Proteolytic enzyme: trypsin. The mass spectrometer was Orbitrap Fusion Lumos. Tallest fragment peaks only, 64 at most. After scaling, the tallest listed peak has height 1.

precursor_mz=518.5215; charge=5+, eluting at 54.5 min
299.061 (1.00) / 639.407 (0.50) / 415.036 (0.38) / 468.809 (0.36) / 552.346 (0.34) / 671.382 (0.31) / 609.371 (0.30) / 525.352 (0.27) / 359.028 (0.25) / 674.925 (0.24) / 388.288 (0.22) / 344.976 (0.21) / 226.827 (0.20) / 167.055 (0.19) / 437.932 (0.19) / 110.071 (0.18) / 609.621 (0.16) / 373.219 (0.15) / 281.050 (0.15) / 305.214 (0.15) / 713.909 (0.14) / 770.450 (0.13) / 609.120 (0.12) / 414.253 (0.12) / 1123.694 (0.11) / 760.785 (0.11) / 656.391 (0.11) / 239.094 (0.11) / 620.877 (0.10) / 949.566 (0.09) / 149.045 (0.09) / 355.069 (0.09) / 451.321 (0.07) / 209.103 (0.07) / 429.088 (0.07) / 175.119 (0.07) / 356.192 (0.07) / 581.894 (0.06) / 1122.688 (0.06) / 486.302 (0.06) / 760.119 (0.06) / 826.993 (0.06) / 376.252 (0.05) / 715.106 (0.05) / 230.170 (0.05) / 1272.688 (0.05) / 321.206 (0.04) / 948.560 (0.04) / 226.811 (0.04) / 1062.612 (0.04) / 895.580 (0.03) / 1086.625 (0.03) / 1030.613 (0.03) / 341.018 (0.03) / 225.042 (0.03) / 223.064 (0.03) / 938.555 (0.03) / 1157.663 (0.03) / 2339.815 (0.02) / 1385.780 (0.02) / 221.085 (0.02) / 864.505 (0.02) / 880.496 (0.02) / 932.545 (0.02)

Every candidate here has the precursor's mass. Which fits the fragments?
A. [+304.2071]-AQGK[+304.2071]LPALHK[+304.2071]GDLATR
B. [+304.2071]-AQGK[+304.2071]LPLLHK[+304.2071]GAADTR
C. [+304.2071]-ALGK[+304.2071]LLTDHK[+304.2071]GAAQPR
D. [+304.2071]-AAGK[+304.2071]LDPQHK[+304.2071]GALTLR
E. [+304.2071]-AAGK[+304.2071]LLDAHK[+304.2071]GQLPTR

E.

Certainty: confident
Fragment annotation: 110.071 (imm. H), 175.119 (y1), 209.103 (int. AH), 305.214 (tag ion), 356.192 (y3-NH3), 373.219 (y3), 376.252 (b1), 414.253 (y8 3+), 437.932 (y9 3+), 468.809 (b4 2+), 486.302 (y4), 525.352 (b5 2+), 552.346 (y7 2+), 581.894 (b6 2+), 620.877 (y8 2+), 639.407 (b7 2+), 656.391 (y9 2+), 671.382 (y6), 674.925 (b8 2+), 713.909 (y10 2+), 770.450 (y11 2+), 826.993 (y12 2+)